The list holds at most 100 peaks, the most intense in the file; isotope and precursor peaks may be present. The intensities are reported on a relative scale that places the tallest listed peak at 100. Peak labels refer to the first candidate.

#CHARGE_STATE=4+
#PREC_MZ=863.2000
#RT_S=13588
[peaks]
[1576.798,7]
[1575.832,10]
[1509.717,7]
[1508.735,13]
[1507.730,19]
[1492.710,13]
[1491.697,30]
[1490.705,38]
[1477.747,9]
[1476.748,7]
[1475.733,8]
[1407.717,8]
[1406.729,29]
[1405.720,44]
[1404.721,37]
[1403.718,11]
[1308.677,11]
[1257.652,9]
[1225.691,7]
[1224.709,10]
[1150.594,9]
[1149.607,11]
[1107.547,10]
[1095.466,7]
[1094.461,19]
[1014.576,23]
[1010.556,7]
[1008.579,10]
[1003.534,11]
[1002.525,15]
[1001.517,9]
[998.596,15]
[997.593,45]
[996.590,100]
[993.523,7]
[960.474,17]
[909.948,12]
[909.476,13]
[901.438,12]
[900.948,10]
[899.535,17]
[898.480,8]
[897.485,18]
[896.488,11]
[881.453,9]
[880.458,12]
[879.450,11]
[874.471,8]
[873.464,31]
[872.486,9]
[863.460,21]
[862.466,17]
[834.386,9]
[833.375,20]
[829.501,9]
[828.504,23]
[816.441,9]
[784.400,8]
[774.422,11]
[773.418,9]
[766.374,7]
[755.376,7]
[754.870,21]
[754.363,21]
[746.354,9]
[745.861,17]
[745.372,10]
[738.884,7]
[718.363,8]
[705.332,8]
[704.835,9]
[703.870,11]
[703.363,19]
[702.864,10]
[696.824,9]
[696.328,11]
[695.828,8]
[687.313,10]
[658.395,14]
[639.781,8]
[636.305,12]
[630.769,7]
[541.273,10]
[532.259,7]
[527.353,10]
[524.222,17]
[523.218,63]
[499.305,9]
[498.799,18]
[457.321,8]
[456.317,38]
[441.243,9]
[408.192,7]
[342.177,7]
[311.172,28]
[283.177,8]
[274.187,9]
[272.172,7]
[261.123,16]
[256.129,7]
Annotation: {"311.172": "int. VPN", "408.192": "int. PYF", "456.317": "y4", "457.321": "y4 13C", "498.799": "y10++", "499.305": "y10++ 13C", "523.218": "int. PYFD", "524.222": "int. PYFD 13C", "527.353": "y5", "636.305": "int. PYFDL", "639.781": "b12-NH3++", "658.395": "y6", "695.828": "b13-H2O++", "696.328": "b13-NH3++", "696.824": "b13-NH3++ 13C", "704.835": "b13++", "705.332": "b13++ 13C", "745.372": "b14-H2O++", "745.861": "b14-NH3++", "754.363": "b14++", "754.870": "b14++ 13C", "755.376": "b14++ 13C2", "816.441": "y15++", "828.504": "y8", "829.501": "y8 13C", "899.535": "y9", "900.948": "b17-NH3++", "996.590": "y10", "997.593": "y10 13C", "998.596": "y10 13C2", "1094.461": "b10-NH3", "1095.466": "b10-NH3 13C", "1224.709": "y12", "1490.705": "b14-NH3", "1491.697": "b14-NH3 13C", "1492.710": "b14-NH3 13C2", "1507.730": "b14", "1508.735": "b14 13C"}
Proposed peptide: QGPPHINHDDPSLVPNVPYFDLPAGLMAPLVK at M+1
Confidence: 0.55
Alternative assignments: QGPPHINHDDPSLVPN[+0.9840]VPYFDLPAGLMAPLVK (0.35)
Either deamidation, or the instrument picked a heavier isotope.
From protein: Calcium homeostasis endoplasmic reticulum protein (CHERP, Q8IWX8)

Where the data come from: Organism(s): Homo sapiens. Experimental condition: strain: OVISE; material: cultured cells; genotype: ARID1A mutant with tet-inducible wild-type ARID1A; treatment: doxycycline (ARID1A induction); dose: 1 µg/ml; time: 96 h; medium: RPMI 1640 with 10% fetal calf serum. Cleavage enzyme: trypsin. How were the ions fragmented? By HCD.